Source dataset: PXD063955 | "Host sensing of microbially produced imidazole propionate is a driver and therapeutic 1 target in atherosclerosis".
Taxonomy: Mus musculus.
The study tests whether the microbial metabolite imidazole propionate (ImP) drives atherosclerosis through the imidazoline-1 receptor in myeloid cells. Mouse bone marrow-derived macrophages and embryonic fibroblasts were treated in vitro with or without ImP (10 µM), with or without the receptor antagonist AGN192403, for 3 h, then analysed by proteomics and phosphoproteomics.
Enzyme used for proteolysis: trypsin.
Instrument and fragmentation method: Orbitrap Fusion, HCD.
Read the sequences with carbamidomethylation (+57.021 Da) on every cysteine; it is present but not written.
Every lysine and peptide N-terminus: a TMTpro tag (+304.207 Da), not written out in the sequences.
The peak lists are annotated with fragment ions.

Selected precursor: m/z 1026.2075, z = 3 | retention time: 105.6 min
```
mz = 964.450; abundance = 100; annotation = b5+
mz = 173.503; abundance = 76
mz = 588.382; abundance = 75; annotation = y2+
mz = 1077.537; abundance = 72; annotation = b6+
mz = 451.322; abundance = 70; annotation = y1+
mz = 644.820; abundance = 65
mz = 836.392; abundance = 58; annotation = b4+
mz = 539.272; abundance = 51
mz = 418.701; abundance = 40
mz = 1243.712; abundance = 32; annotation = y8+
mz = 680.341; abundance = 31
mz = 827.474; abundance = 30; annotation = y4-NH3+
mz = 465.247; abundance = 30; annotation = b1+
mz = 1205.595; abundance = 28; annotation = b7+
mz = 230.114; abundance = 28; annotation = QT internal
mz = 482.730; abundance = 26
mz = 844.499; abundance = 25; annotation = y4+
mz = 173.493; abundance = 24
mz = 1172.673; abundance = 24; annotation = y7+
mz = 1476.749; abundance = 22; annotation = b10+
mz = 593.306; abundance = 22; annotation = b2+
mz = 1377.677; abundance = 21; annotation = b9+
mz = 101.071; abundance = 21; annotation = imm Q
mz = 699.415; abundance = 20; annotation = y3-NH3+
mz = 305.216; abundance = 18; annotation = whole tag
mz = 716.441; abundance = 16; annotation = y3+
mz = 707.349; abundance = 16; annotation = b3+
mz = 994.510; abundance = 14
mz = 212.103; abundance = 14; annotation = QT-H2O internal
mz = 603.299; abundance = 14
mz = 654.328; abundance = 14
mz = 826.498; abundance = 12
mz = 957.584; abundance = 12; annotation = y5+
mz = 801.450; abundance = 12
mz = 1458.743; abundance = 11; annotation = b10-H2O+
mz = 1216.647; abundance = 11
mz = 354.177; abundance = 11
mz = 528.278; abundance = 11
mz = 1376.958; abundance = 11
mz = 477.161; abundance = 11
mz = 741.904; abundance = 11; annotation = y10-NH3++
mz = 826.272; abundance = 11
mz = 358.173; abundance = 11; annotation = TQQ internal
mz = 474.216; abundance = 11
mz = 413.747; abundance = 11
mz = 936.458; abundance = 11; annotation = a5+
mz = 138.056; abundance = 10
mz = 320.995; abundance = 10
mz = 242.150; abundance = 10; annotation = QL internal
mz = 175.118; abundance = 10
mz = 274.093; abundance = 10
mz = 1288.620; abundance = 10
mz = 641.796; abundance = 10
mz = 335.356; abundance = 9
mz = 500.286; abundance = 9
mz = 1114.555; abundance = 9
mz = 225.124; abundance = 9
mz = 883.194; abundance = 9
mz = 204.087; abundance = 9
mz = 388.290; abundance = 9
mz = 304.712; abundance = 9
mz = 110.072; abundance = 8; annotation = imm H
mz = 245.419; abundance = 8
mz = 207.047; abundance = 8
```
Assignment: CQNEQLQTAVTQQASQIQQHK
Reliability: 99%
Runners-up: none in contention
Modified residues: only the fixed ones
Elemental formula: C116[13C]14H216N36[15N]4O43S
Monoisotopic mass: 3075.6017 Da
Intensity explained: 57%
Cleavages seen: 16 of 20
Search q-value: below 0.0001